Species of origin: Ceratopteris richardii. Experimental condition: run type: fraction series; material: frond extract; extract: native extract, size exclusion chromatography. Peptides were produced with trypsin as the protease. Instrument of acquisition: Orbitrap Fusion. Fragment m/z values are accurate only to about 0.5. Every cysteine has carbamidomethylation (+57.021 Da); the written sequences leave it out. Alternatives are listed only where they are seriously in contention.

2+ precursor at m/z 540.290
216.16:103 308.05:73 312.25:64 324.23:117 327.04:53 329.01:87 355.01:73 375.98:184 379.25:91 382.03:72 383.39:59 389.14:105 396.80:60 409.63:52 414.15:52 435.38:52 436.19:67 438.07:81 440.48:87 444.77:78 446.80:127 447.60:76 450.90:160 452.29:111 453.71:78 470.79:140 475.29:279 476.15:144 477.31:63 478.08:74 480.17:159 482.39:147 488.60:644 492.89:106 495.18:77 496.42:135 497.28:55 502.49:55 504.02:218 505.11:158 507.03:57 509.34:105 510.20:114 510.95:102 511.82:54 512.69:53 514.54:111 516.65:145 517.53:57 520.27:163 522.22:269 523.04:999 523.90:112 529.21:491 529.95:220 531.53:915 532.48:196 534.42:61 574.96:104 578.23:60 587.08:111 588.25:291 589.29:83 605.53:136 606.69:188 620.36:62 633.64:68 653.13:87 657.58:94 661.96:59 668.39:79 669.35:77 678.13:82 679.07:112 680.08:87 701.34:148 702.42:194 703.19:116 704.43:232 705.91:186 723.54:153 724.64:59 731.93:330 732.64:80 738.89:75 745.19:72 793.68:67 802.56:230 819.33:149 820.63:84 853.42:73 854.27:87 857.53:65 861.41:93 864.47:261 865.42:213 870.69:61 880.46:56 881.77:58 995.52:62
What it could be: {"TNYLIVDNK": "very high"}
PTMs: none | Elemental formula: C48H78N12O16 | Cleavages seen: 6 of 8 | Source protein: V-type proton ATPase subunit F (KP509_02G010300, A0A8T2VAK4) | Position in protein: 34-42 | Organism: Ceratopteris richardii
Annotated peaks: 216.16 b2, 375.98 y3, 379.25 b3, 475.29 y4, 531.53 prec-H2O^2+, 588.25 y5, 589.29 y5 isotope, 701.34 y6, 704.43 b6, 819.33 b7, 864.47 y7